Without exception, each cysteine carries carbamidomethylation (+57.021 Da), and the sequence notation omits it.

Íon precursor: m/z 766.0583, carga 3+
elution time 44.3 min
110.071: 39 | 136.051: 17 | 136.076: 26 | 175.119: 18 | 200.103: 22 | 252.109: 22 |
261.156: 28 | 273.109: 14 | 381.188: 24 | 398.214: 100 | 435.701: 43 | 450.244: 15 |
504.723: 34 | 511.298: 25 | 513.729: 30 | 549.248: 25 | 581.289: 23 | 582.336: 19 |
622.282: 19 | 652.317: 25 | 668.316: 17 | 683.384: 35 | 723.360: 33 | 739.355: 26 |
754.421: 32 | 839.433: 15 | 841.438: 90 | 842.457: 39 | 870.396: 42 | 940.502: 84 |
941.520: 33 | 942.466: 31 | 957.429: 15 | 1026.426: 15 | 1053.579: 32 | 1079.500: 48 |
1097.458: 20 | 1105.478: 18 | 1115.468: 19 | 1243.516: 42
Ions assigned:
| m/z | ion |
|---|---|
| 398.21 | y3+ |
| 435.70 | b8++ |
| 870.40 | b8+ |
| 110.07 | Imm-H |
| 683.38 | y6+ |
| 723.36 | b7+ |
| 754.42 | y7+ |
| 513.73 | b10-H2O++ |
| 261.16 | y2+ |
| 511.30 | y4+ |
| 549.25 | b11-H2O++ |
| 652.32 | b6+ |
| 381.19 | y3-NH3+ |
| 581.29 | b5+ |
| 252.11 | int. HN |
| 200.10 | int. AQ |
| 582.34 | y5+ |
| 622.28 | b12++ |
| 957.43 | b9+ |
| 450.24 | b4+ |
Best hit: ALQHMAAM[Oxidation]SSAQIVSATAIHNK
How sure: medium
Runners-up: ALQHM[Oxidation]AAMSSAQIVSATAIHNK (very low)
Protein: Transcriptional enhancer factor TEF-1 (TEAD1, P28347) | Location: 118-139 | Taxon: Homo sapiens

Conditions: Sample origin: Homo sapiens. Experimental condition: clinical group: histologically normal; time: adult; material: ovary; extract: basic reversed-phase peptide fractionation; method: basic reversed-phase fractionation, LTQ Orbitrap Elite; fraction: 06. Peptides were generated by digestion with trypsin. Acquired with HCD fragmentation.